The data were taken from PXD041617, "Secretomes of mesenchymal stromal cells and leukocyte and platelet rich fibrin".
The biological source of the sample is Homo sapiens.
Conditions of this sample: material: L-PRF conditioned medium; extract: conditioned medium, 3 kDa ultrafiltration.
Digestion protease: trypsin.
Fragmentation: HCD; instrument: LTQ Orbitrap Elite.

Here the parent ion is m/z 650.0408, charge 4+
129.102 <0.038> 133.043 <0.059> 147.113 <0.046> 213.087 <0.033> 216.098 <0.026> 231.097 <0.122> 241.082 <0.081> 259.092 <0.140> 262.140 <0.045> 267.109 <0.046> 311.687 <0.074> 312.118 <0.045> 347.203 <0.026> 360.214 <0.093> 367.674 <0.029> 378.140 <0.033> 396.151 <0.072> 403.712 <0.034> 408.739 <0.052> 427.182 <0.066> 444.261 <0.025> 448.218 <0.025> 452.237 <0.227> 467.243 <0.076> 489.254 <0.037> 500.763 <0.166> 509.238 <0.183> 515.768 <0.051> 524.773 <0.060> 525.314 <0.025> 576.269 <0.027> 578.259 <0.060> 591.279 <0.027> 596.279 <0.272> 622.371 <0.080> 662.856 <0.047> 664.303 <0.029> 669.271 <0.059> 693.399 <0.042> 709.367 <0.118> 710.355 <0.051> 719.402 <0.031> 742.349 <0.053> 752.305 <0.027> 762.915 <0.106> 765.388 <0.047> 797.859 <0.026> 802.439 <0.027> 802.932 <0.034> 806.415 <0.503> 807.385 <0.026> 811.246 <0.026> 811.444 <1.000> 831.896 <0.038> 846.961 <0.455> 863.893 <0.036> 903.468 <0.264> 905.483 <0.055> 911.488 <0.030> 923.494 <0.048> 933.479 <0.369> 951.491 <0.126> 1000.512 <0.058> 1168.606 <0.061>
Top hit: HEEIC[Carbamidomethyl]TTNEGVM[Oxidation]YRIGDQWDK, 0.90
Modified residues: carbamidomethylation on C5 and oxidation on M12
Elemental formula: C109H165N31O39S2
Error: +0.7 ppm
Matched intensity: 16%
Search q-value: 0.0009
Termini: one end was not made by the enzyme
Assignments:
129.102: y(1)-H2O
133.043: C(cam) immonium
147.113: y(1)
216.098: y(3)-NH3++
262.140: y(2)
267.109: b(2)
378.140: b(3)-H2O
396.151: b(3)
427.182: b(7)-H2O++
448.218: y(3)
509.238: b(4)
576.269: y(4)
664.303: y(10)++
669.271: b(5)
710.355: y(12)-CH4SO++
742.349: y(12)++
752.305: b(6)-H2O
797.859: y(13)-H2O++
831.896: y(14)-CH4SO++
863.893: y(14)++